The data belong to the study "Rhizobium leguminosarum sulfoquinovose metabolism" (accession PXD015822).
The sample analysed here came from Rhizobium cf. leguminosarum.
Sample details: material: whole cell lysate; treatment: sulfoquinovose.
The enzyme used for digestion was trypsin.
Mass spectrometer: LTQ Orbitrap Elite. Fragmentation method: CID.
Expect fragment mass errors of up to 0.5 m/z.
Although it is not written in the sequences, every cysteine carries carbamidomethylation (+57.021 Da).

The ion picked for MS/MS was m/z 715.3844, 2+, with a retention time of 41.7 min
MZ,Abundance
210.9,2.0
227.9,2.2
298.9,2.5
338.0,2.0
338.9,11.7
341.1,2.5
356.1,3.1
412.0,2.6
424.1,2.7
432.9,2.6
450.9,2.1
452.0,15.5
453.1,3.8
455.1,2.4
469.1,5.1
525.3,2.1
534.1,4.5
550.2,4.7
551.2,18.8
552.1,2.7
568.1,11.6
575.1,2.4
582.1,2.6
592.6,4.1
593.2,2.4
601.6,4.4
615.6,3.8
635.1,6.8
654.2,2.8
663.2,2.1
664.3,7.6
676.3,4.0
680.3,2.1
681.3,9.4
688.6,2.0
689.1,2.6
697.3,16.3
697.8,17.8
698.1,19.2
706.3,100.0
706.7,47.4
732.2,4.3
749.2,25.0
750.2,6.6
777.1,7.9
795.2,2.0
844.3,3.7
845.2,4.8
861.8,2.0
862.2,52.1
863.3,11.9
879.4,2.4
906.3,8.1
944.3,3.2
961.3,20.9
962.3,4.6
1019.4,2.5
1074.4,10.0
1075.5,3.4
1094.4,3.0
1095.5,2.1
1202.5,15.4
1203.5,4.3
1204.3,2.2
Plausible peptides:
1. QVQLVINTTDGNK, 0.99
Molecular formula: C60H104N18O22 | Calculated mass: 1428.7573 Da | Error: -2.1 ppm | Matched intensity: 69%
Assignments: 210.9 -> b2-NH3, 227.9 -> b2, 338.0 -> b3-H2O, 338.9 -> b3-NH3, 356.1 -> b3, 432.9 -> y4, 452.0 -> b4-NH3, 453.1 -> b4-NH3 M+1, 469.1 -> b4, 534.1 -> y5, 550.2 -> b5-H2O, 551.2 -> b5-NH3, 552.1 -> b5-NH3 M+1, 568.1 -> b5, 635.1 -> y6, 663.2 -> b6-H2O, 664.3 -> b6-NH3, 681.3 -> b6, 706.3 -> prec-H2O++, 732.2 -> y7-NH3, 749.2 -> y7, 750.2 -> y7 M+1, 795.2 -> b7, 844.3 -> y8-H2O, 845.2 -> y8-NH3, 862.2 -> y8, 863.3 -> y8 M+1, 879.4 -> b8-NH3, 944.3 -> y9-NH3, 961.3 -> y9, 962.3 -> y9 M+1, 1074.4 -> y10, 1075.5 -> y10 M+1, 1094.4 -> b10-H2O, 1202.5 -> y11, 1203.5 -> y11 M+1